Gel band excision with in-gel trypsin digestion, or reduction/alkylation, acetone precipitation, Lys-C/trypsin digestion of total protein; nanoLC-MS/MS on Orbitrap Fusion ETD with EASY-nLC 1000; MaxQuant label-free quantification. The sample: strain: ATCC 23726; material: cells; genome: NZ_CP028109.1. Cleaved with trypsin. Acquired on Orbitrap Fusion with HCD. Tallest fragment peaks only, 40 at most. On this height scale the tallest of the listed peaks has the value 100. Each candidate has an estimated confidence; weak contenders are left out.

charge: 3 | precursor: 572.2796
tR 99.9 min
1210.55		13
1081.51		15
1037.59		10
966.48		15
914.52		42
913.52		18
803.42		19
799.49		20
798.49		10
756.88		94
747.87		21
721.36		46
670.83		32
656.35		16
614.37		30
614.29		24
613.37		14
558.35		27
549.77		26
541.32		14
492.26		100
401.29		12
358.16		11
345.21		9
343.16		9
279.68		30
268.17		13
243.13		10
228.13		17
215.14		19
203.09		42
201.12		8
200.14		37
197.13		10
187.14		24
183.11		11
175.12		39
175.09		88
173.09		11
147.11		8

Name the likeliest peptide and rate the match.
AMATLEDYFDLNRR (secure, 99%)

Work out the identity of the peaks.
173.09 → internal-AT
175.09 → a2
175.12 → y1
187.14 → internal-TL-28
197.13 → internal-TL-18
200.14 → internal-LN-28
203.09 → b2
215.14 → internal-TL
228.13 → internal-LN
243.13 → internal-LE
279.68 → y4^2
343.16 → internal-DLN
358.16 → internal-LED
492.26 → y7^2
541.32 → y4-17
549.77 → y8^2
558.35 → y4
614.29 → y9^2
656.35 → y5-17
670.83 → y10^2
721.36 → y11^2
747.87 → y12-18^2
756.88 → y12^2
803.42 → y6-17
966.48 → y7-17
1081.51 → y8-17
1210.55 → y9-17

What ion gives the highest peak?
The peak at m/z 492.26 belongs to y7^2, i.e. the last 7 residues (YFDLNRR), charge 2+.

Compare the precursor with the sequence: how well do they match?
The deviation from the calculated m/z of 572.2788 is +1.5 ppm.

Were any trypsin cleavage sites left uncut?
Yes; the enzyme missed 1, after R13.